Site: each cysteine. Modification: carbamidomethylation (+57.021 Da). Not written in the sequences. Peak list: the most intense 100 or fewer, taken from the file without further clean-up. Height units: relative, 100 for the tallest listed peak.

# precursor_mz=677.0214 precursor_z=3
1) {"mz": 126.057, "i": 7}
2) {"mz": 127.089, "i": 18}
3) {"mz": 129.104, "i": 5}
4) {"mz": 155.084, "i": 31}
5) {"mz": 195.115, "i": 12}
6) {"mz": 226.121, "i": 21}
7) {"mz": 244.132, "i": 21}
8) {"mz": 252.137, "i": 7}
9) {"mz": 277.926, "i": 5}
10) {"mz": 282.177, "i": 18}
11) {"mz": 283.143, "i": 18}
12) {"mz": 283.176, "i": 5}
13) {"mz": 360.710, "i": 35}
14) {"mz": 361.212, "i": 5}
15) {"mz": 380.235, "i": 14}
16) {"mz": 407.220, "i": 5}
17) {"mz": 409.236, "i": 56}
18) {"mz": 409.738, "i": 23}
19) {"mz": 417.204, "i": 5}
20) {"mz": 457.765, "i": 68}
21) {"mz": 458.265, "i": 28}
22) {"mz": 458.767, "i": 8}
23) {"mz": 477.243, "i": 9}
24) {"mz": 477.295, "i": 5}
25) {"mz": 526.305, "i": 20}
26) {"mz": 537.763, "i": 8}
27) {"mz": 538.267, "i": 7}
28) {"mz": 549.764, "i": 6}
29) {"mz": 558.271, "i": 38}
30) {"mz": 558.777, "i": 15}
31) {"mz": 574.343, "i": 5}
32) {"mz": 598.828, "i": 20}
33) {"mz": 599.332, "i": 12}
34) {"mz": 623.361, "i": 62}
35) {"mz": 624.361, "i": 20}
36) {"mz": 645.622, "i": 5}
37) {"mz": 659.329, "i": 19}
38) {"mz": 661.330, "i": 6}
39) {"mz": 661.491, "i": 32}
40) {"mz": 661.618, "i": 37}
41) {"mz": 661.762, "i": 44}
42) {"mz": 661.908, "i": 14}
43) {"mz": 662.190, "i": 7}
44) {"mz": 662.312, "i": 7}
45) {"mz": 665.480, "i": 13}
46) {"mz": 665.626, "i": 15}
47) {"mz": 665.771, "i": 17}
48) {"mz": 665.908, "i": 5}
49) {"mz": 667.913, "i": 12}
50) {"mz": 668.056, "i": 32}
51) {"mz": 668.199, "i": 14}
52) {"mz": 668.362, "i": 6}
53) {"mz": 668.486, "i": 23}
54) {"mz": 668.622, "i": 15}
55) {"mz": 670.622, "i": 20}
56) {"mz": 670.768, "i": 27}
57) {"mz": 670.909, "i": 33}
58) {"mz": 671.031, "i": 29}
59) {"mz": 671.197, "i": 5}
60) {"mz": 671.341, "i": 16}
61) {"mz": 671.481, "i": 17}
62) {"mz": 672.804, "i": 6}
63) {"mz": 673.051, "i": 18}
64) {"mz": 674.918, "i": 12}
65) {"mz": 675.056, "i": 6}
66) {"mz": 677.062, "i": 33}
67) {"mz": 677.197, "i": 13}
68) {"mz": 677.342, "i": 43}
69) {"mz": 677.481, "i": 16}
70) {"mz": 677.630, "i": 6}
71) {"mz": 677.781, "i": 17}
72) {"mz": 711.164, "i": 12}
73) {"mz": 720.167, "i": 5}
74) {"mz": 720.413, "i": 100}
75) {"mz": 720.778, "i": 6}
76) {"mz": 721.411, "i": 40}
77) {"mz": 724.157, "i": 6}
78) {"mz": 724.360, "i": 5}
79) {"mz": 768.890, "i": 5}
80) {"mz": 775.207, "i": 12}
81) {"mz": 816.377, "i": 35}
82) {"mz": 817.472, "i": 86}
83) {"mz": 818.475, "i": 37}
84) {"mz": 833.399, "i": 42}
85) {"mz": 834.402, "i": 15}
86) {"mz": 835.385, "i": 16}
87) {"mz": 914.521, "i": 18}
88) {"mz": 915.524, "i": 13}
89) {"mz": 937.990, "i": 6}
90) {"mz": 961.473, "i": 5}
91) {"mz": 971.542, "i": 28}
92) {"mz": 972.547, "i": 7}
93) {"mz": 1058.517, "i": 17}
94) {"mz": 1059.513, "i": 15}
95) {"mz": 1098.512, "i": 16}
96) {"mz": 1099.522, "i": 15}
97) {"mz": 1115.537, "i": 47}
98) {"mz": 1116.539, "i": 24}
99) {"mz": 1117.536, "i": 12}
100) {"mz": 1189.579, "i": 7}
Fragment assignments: 526.305 (y5); 623.361 (y6 +P); 720.413 (y7 +P); 360.710 (y7²⁺); 817.472 (y8 +P); 409.236 (y8²⁺); 914.521 (y9 +P); 457.765 (y9²⁺); 971.542 (y10 +G); 833.399 (b9); 129.104 (y1-H2O); 816.377 (b9-NH3); 671.031 (precursor-H2O³⁺); 252.137 (internal-PPG); 283.143 (internal-GQP); 380.235 (internal-PKGP); 574.343 (internal-PKGPPP); 361.212 (y7²⁺+i); 409.738 (y8²⁺+i); 458.265 (y9²⁺+i); 458.767 (y9²⁺+2i); 624.361 (y6+i); 721.411 (y7+i); 818.475 (y8+i); 834.402 (b9+i); 915.524 (y9+i); 972.547 (y10+i)
Top hit: NGGQPPPGQPKGPPPPPGQPK
P(correct): 90%
Theoretical neutral mass: 2028.0541 Da
Matched intensity: 43%
Backbone bonds with an ion: 7 of 20

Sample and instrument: The sample was prepared from Homo sapiens. The fragmentation method was HCD.